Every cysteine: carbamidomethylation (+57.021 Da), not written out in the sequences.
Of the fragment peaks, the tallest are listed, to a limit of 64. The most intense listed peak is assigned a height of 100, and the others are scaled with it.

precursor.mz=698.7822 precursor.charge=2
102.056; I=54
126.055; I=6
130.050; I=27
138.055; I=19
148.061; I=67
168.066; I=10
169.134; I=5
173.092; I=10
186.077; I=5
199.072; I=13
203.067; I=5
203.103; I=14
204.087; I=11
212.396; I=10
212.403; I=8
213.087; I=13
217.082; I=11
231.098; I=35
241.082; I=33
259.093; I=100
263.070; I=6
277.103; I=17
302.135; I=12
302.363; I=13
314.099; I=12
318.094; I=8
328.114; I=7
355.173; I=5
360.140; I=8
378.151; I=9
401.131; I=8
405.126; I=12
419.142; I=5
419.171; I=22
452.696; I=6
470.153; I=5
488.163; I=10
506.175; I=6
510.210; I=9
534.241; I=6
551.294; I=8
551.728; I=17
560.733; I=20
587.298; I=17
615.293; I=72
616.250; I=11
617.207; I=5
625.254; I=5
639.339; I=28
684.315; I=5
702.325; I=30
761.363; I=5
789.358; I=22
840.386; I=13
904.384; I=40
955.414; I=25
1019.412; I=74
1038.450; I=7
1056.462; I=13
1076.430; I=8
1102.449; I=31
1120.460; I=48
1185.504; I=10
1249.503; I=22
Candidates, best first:
1. M(ox)DRPVSSDDTEE (95%)
Mods: oxidation on M1
Chemical formula: C53H85N15O27S
Precursor error: +2.7 ppm
Explained intensity: 79%
Backbone bonds with an ion: 9 of 11
Protein match: Large ribosomal subunit protein bL17 (rplQ, Q5ZYL7)
Location: 116-127
Organism: Legionella pneumophila
Order taken from the database: M1-D2, P4-V5
Peak labels: immonium E 102.056, y1-H2O 130.050, y1 148.061, b2-CH4SO 199.072, internal SD 203.067, internal TE-CO 203.103, internal TE-H2O 213.087, internal DT 217.082, internal TE 231.098, y2-H2O 259.093, b2 263.070, y2 277.103, internal SDD 318.094, b3-CH4SO 355.173, y3-H2O 360.140, y3 378.151, internal SSDD 405.126, internal SDDT 419.142, b3 419.171, b8^2 452.696, b9^2 510.210, b5-CH4SO 551.294, b10-H2O^2 551.728, b10^2 560.733, a5 587.298, b5 615.293, b11-H2O^2 616.250, b11^2 625.254, b6-H2O 684.315, b6 702.325, a7 761.363, b7 789.358, b8-CH4SO 840.386, b8 904.384, b9-CH4SO 955.414, b9 1019.412, b10-CH4SO 1056.462, b10-H2O 1102.449, b10 1120.460, b11-CH4SO 1185.504, b11 1249.503

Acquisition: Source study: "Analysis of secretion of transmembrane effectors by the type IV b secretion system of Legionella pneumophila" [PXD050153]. The biological source of the sample is Legionella pneumophila. The proteins had been digested by trypsin. Instrument: Q Exactive, HCD.